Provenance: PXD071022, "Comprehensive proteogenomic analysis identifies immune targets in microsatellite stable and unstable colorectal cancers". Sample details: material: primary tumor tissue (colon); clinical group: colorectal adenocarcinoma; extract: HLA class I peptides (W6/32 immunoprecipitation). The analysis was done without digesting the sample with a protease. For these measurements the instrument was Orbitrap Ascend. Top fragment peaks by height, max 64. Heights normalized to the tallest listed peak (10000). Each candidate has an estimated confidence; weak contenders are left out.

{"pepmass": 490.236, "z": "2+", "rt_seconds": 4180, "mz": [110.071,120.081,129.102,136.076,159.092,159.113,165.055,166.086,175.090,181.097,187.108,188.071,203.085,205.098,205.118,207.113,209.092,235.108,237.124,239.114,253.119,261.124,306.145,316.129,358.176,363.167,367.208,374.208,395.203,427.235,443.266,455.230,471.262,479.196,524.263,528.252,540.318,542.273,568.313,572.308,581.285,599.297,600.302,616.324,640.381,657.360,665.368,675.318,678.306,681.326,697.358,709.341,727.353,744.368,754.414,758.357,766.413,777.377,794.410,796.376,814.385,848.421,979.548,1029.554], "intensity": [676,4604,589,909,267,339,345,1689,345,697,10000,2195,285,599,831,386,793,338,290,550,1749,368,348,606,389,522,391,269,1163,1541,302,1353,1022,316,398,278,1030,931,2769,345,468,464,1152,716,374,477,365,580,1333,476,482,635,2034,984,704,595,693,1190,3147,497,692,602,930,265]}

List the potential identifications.
1. HTGVFGQSF 0.99

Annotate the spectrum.
H immonium at 110.071, F immonium at 120.081, y1 at 166.086, y2-H2O at 235.108, b2 at 239.114, y2 at 253.119, y3-H2O at 363.167, a4 at 367.208, b4 at 395.203, b5-H2O at 524.263, b5 at 542.273, b6-H2O at 581.285, b6 at 599.297, b7-H2O at 709.341, b7 at 727.353, b8-H2O at 796.376, b8 at 814.385

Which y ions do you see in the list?
y1 and y2.

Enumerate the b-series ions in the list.
b2, b4, b5, b6, b7 and b8.